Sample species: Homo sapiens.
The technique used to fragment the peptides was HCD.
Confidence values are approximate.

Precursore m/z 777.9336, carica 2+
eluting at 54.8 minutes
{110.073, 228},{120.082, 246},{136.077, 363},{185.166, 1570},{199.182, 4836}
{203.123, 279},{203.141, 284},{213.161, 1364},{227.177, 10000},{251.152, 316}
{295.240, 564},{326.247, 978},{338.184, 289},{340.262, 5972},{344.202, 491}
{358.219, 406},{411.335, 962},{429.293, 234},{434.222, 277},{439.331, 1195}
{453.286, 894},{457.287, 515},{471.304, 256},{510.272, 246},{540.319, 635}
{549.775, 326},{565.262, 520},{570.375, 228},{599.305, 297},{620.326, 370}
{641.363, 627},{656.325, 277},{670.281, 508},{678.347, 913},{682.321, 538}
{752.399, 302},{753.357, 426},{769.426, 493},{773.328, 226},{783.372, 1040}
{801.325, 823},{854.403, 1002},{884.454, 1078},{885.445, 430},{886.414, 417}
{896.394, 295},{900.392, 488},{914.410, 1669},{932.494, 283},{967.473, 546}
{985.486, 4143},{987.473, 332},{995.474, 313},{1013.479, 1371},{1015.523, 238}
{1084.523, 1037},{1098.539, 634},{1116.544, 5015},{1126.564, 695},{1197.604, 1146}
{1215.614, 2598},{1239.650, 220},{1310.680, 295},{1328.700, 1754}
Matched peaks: y2 (203.141), y4 (453.286), y5 (540.319), y6 (641.363), y7 (769.426), y8 (884.454), y10 (1116.544), y11 (1215.614), y12 (1328.700), b2 (227.177), b3 (340.262), b4 (439.331), b5 (570.375), b11 (1239.650), b11++ (620.326), y7-NH3 (752.399), y8-NH3++ (434.222), y10-H2O (1098.539), y10-H2O++ (549.775), y11-H2O (1197.604), y11-H2O++ (599.305), y12-H2O (1310.680), a2 (199.182), a4 (411.335), internal LV-CO (185.166), internal LV (213.161), internal HL (251.152), internal LLV (326.247), internal SHL (338.184), internal LVM (344.202), internal LLVM (457.287), imm(H) (110.073)
Proposed sequence: LLLVMTDQTSHLAL, 99%
Modified residues: none | Molecular formula: C69H119N17O21S | Calculated mass: 1553.8487 Da | Precursor error: +2.5 ppm | Intensity explained: 69% | Bonds covered: 11 of 13 | Source protein: Integrin beta-8 (ITGB8, P26012) | Position in protein: 279-292 | Organism: Homo sapiens | Measured neutral mass: 1553.853 Da | Order not shown by the fragments: A13-L14